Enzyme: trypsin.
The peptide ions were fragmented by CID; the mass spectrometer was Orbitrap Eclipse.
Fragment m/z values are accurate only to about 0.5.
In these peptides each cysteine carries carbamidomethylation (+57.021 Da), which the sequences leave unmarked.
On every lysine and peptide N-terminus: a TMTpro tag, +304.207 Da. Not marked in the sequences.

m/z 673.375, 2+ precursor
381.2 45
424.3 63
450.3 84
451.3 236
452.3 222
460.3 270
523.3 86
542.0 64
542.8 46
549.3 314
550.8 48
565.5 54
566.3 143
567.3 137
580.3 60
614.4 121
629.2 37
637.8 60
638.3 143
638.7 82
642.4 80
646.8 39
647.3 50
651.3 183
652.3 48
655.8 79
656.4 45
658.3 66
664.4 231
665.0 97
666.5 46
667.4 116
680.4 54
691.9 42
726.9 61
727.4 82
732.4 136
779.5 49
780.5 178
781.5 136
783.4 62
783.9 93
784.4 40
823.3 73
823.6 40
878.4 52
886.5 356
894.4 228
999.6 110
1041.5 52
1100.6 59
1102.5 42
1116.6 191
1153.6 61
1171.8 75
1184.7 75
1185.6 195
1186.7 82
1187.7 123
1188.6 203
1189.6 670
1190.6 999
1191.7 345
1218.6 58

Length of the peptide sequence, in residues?
Peptide length = 9 residues.

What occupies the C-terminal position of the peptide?
R, arginine.

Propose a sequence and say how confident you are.
FAFSELTAR
Certainty: confident, 99%
Other contenders: none close

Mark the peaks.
[(886.5, "b5"), (460.3, "y4"), (664.4, "parent-H2O++"), (894.4, "y8"), (452.3, "b1"), (999.6, "b6"), (523.3, "b2"), (642.4, "a3"), (1171.8, "b8"), (658.3, "y6-H2O"), (424.3, "a1"), (1153.6, "b8-H2O"), (1100.6, "b7")]

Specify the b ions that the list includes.
b1, b2, b5, b6, b7 and b8.

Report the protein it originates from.
Transcriptional regulatory protein CutR (KY5_5991, A0A291QH18), residues 103 to 111.